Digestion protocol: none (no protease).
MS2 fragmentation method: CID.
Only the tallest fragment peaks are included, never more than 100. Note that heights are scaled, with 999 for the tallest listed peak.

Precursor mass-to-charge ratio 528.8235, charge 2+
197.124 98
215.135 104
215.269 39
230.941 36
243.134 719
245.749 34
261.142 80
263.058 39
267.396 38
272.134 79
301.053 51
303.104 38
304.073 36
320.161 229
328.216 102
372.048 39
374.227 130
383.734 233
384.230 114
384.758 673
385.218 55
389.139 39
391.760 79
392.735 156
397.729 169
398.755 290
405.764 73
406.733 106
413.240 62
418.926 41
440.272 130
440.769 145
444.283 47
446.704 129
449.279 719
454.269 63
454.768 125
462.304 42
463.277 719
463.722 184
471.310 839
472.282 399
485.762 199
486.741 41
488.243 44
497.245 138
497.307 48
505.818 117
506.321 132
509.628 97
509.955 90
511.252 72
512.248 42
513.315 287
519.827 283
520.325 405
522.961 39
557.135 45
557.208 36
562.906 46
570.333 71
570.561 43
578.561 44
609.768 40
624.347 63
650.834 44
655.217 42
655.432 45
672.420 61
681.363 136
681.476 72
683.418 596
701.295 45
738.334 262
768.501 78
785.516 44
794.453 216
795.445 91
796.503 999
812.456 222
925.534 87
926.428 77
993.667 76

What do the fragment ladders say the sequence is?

The precursor m/z of 528.8235 at charge 2+ translates to a neutral mass of 1055.632 Da.

From a start of water plus a proton (19.018), the y ions read from the C-terminal end:
y2 261.142: +242.124 = a gap that could be E + L/I, or K + N
y3 374.227: +113.085 = L/I
y(n) 672.420: +298.193 = a gap that this step does not resolve
y(n) 785.516: +113.096 = L/I
Gap from the last y ion to MH+: 271.12 = a gap that could be D + R

b ladder as read from the N-terminus, with a proton (1.007) as the base:
b2 272.134: +271.127 = a gap that could be D + R
b3 385.218: +113.084 = L/I
b4 513.315: +128.097 = K
b5 570.333: +57.018 = G
b6 683.418: +113.085 = L/I
b7 796.503: +113.085 = L/I
b8 925.534: +129.031 = E
Gap between the last b ion and the whole peptide (MH+, less water): 113.10 = L/I

Partial sequence: {271.127}LKGLLEL. Leu and Ile weigh the same, so both are written L.

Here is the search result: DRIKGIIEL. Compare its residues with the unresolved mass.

Gap 271.127 -> DR (271.128)
Total: 1055.634 Da calculated, 1055.632 Da from the precursor.

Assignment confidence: confident, 99%
Peak identities:
m/z 261.142: y2
m/z 374.227: y3
m/z 672.420: y6
m/z 785.516: y7
m/z 471.310: y8(2+)
m/z 272.134: b2
m/z 385.218: b3
m/z 513.315: b4
m/z 570.333: b5
m/z 683.418: b6
m/z 796.503: b7
m/z 398.755: b7(2+)
m/z 925.534: b8
m/z 463.277: b8(2+)
m/z 243.134: y2-18
m/z 462.304: y8-18(2+)
m/z 454.269: b8-18(2+)
m/z 454.768: b8-17(2+)
m/z 413.240: int GIIE